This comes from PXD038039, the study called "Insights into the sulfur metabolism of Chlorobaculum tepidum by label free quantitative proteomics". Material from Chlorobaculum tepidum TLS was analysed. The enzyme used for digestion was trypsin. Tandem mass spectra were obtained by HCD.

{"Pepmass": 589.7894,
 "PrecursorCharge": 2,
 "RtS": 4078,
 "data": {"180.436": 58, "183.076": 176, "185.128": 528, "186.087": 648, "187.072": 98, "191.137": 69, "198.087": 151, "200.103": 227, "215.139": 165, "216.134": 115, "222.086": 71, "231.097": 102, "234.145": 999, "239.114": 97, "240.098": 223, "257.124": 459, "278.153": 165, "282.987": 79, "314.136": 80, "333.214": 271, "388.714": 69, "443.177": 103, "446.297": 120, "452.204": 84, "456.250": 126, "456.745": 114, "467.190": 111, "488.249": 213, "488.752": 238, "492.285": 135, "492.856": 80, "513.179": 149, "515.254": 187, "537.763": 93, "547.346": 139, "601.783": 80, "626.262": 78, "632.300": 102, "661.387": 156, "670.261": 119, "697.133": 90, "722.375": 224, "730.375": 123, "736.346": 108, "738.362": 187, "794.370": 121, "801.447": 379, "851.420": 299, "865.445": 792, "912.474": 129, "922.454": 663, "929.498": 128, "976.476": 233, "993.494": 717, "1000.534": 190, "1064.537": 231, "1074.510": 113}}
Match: NAAAETETLMK
Chance of being right: 0.99
PTMs: none | Elemental formula: C48H83N13O19S | Calculated monoisotopic mass: 1177.5649 Da | Share of listed intensity explained: 37% | Cleavages seen: 7 of 10 | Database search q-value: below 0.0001
Peak assignments: 186.09 -> b2, 239.11 -> b3-H2O, 240.10 -> b3-NH3, 257.12 -> b3, 278.15 -> y2, 488.25 -> y9-H2O²⁺, 488.75 -> y9-H2O²⁺ 13C, 492.29 -> y4, 670.26 -> b7-NH3, 722.38 -> y6, 851.42 -> y7, 922.45 -> y8, 993.49 -> y9, 1064.54 -> y10
Probably co-isolated: IAQGM(+15.99)NTLVSK, charge 2, m/z 589.32; its peaks: 185.13 -> b2, 234.15 -> y2, 333.21 -> y3, 446.30 -> y4, 547.35 -> y5, 661.39 -> y6, 865.45 -> y8